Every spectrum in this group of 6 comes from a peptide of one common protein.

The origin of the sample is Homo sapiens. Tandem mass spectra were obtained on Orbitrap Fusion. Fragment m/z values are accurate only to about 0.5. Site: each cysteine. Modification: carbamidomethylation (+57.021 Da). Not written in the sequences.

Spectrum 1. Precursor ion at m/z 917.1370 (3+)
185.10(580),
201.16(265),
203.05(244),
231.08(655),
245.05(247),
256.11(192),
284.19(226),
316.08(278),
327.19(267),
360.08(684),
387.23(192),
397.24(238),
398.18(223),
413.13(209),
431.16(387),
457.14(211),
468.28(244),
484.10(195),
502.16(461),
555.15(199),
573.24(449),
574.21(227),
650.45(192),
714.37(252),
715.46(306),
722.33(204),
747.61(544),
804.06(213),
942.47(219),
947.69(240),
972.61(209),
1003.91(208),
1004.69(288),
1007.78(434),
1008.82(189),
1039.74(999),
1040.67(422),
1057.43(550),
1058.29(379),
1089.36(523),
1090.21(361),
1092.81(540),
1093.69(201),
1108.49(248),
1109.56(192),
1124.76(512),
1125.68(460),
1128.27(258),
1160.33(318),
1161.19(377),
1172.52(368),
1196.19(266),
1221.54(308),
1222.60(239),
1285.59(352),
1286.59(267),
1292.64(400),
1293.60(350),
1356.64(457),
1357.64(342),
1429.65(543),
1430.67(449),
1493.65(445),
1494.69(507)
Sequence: DDEAAAVALSSLIHALDDLDM(+15.99)VAIVR(+10.01) [99%]
Annotated peaks: 1039.74 y19^2 | 360.08 b3 | 231.08 b2 | 185.10 y1 | 1057.43 y9 | 747.61 y13^2 | 1089.36 y20^2 | 1124.76 y21^2 | 1494.69 y13 13C | 502.16 b5 | 1356.64 y12 | 573.24 b6 | 1493.65 y13 | 431.16 b4 | 1058.29 y9 13C | 1172.52 y10 | 1285.59 y11 | 1357.64 y12 13C | 1160.33 y22^2 | 1286.59 y11 13C | 714.37 y6 | 468.28 y4 | 203.05 a2 | 947.69 y17^2 | 397.24 y3 | 574.21 b6 13C | 284.19 y2 | 942.47 y8 | 804.06 y14^2 | 413.13 b4-18 | 1003.91 y18^2 | 555.15 b6-18 | 484.10 b5-18

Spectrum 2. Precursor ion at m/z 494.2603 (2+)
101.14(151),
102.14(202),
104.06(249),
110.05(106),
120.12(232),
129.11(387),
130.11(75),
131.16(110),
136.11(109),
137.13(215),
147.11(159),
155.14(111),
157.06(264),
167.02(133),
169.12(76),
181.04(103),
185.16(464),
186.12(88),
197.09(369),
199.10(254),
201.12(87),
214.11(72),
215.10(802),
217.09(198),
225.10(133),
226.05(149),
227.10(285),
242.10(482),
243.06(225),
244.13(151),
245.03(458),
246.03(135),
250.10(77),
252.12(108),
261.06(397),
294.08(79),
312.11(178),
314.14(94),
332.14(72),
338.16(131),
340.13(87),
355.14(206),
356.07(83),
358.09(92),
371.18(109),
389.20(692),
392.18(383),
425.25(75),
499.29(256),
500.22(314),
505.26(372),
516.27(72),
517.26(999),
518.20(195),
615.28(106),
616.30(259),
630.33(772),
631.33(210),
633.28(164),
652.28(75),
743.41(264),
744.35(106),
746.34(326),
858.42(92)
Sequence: EDIIQGFR(+10.01) [99%]
Annotated peaks: 517.26 y4 | 630.33 y5 | 389.20 y3 | 185.16 y1 | 245.03 b2 | 227.10 b2-18 | 743.41 y6 | 120.12 imm. F | 631.33 y5 13C | 217.09 a2 | 518.20 y4 13C | 167.02 y1-18 | 371.18 y3-18 | 744.35 y6 13C | 314.14 y2-18 | 858.42 y7 | 358.09 b3 | 340.13 b3-18 | 332.14 y2

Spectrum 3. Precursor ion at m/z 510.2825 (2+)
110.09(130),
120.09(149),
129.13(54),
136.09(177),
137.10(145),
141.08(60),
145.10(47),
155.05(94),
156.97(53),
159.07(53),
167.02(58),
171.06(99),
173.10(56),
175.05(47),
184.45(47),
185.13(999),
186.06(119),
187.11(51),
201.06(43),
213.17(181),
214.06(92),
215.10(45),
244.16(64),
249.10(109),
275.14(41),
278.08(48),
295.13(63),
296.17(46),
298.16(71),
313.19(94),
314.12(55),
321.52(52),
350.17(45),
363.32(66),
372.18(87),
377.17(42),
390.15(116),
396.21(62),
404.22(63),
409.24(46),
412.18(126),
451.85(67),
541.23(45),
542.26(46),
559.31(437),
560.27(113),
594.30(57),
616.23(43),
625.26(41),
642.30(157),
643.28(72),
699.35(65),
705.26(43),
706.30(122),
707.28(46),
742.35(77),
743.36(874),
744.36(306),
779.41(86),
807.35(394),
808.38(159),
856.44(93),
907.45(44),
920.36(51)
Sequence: VITM(+15.99)FVQR(+10.01) [99%]
Annotated peaks: 185.13 y1 or a2 | 559.31 y4 | 807.35 y6 | 213.17 b2 | 808.38 y6 13C | 120.09 imm. F | 412.18 y3 | 706.30 y5 | 560.27 y4 13C | 313.19 y2 | 295.13 y2-18 | 404.22 y6^2 | 167.02 y1-18 | 542.26 y4-17

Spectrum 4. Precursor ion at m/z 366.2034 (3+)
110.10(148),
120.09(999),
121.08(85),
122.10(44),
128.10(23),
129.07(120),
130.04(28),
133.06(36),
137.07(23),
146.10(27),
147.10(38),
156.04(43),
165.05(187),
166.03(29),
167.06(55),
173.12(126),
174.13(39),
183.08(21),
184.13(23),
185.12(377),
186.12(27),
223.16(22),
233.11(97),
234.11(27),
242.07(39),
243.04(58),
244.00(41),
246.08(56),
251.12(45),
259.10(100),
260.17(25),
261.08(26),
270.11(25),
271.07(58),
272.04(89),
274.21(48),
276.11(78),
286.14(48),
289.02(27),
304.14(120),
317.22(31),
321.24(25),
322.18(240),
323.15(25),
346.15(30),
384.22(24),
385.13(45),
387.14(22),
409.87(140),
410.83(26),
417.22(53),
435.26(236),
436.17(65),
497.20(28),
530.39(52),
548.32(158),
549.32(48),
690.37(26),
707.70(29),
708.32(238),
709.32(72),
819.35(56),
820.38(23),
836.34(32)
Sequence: LFQCLLHR(+10.01) [99%]
Annotated peaks: 120.09 imm. F | 185.12 y1 | 322.18 y2 | 708.32 y5 | 435.26 y3 | 548.32 y4 | 110.10 imm. H | 304.14 y2-18 | 233.11 a2 | 709.32 y5 13C | 436.17 y3 13C | 167.06 y1-18 | 417.22 y3-18 | 836.34 y6 | 261.08 b2

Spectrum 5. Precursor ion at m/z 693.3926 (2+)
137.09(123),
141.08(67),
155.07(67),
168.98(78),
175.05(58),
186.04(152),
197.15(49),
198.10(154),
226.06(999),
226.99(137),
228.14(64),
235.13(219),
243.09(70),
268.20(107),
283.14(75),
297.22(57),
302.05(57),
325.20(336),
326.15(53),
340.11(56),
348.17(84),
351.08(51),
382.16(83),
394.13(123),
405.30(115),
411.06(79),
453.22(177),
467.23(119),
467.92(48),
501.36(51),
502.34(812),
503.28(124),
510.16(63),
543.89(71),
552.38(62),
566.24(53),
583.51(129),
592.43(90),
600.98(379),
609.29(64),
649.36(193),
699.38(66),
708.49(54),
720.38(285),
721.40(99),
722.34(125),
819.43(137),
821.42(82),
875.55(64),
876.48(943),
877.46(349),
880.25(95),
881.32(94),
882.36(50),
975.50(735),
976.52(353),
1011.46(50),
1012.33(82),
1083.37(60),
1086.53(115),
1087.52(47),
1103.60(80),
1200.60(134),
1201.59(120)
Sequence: ANPQVGVAFPHIK(+8.01) [99%]
Annotated peaks: 876.48 y8 | 502.34 y4 | 975.50 y9 | 600.98 y11^2 | 976.52 y9 13C | 877.46 y8 13C | 720.38 y6 | 649.36 y5 | 186.04 b2 | 819.43 y7 | 1200.60 y11 | 503.28 y4 13C | 394.13 b4-17 | 137.09 y1-18 | 1201.59 y11 13C | 405.30 y3 | 1086.53 y10-17 | 268.20 y2 | 721.40 y6 13C | 1103.60 y10 | 411.06 b4 | 168.98 b2-17 | 283.14 b3 | 155.07 y1 | 510.16 b5 | 552.38 y10^2 | 1087.52 y10-17 13C

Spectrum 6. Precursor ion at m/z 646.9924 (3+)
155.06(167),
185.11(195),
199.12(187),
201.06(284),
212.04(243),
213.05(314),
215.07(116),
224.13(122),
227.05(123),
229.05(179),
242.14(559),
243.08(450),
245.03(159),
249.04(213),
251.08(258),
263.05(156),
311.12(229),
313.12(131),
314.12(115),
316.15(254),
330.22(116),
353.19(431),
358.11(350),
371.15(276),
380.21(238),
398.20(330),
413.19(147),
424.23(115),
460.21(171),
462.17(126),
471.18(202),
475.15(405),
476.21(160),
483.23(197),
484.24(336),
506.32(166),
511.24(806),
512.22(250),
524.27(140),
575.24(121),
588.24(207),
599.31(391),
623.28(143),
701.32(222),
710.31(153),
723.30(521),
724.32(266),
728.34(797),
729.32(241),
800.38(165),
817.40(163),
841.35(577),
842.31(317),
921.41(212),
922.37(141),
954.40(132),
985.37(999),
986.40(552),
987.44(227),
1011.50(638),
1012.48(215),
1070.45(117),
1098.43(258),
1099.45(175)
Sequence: HLM(+15.99)LPDFDLLEDIESK(+8.01) [99%]
Annotated peaks: 985.37 b8 | 511.24 b4 | 728.34 y6 | 841.35 y7 | 242.14 y2 | 986.40 b8 13C | 723.30 b6 | 353.19 y3-18 or b6-18^2 | 599.31 y5 | 484.24 y4 | 398.20 b3 | 842.31 y7 13C | 371.15 y3 | 724.32 b6 13C | 251.08 b2 | 1098.43 b9 | 512.22 b4 13C | 729.32 y6 13C | 380.21 b3-18 | 483.23 a4 | 1099.45 b9 13C | 155.06 y1 | 710.31 y6-18 | 954.40 y8 | 224.13 y2-18

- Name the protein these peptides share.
  X-ray repair cross-complementing protein 5 (XRCC5, P13010).

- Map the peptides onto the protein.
  VITMFVQR (37-44), HLMLPDFDLLEDIESK (82-97), EDIIQGFR (308-315), DDEAAAVALSSLIHALDDLDMVAIVR (369-394), ANPQVGVAFPHIK (401-413), LFQCLLHR (490-497).

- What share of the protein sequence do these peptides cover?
  Coverage: 79 of 732 residues, 11%.